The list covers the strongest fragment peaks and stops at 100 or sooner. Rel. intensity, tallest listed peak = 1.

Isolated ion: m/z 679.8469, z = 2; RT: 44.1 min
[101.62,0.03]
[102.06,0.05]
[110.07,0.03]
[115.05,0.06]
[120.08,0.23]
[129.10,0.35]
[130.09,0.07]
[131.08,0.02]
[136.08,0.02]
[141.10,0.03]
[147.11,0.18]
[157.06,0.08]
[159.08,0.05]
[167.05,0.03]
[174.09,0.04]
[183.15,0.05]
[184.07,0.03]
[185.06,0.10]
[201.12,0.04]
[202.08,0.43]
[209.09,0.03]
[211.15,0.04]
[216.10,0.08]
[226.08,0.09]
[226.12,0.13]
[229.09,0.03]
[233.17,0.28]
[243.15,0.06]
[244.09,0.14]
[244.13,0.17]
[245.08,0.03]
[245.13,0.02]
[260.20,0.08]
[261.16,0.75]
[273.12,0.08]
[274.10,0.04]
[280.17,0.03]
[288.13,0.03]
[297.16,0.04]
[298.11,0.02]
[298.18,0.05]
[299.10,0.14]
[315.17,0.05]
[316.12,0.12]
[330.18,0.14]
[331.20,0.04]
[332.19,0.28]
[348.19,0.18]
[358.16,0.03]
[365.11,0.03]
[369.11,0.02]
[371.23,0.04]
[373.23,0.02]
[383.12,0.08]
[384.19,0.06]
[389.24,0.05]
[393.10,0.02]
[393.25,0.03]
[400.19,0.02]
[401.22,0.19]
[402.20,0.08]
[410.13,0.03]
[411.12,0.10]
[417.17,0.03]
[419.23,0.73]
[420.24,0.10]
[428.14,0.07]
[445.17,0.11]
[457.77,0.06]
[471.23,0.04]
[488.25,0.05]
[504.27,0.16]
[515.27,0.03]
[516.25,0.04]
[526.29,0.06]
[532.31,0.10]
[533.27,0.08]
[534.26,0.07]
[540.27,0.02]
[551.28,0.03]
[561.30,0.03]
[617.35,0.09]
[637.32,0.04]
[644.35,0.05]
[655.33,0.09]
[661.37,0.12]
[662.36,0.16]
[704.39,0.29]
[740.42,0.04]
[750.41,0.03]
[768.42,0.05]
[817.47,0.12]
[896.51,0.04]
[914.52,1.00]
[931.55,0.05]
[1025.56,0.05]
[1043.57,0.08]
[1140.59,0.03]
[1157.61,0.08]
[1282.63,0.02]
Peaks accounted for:
102.06 imm(E)
129.10 y1-H2O
130.09 y1-NH3
147.11 y1
174.09 a2
184.07 b2-H2O
185.06 b2-NH3
202.08 b2
260.20 y2
280.17 internal PLS-H2O
288.13 a3
298.11 b3-H2O
298.18 internal PLS
299.10 b3-NH3
316.12 b3
358.16 internal IDE
371.23 y3-H2O
389.24 y3
417.17 a4
428.14 b4-NH3
445.17 b4
457.77 y8^2
504.27 y4
526.29 internal PLSID
617.35 y5
655.33 internal PLSIDE
704.39 y6
817.47 y7
896.51 y8-H2O
914.52 y8
1025.56 y9-H2O
1043.57 y9
1140.59 y10-NH3
1157.61 y10
Ranked matches:
- SNNEPLSIDELK (confidence 99%)
Mods: none
Monoisotopic mass: 1357.6725 Da
Precursor error: +4.9 ppm
Backbone bonds with an ion: 10 of 11
From protein: Small ribosomal subunit protein uS4m (NAM9, P27929)
Residues: 258-269
Species: Saccharomyces cerevisiae
Neutral mass: 1357.679 Da
Stretches of unproven order: S1-N2

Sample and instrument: Origin (species): Saccharomyces cerevisiae. The protease used was trypsin. Fragmentation: HCD.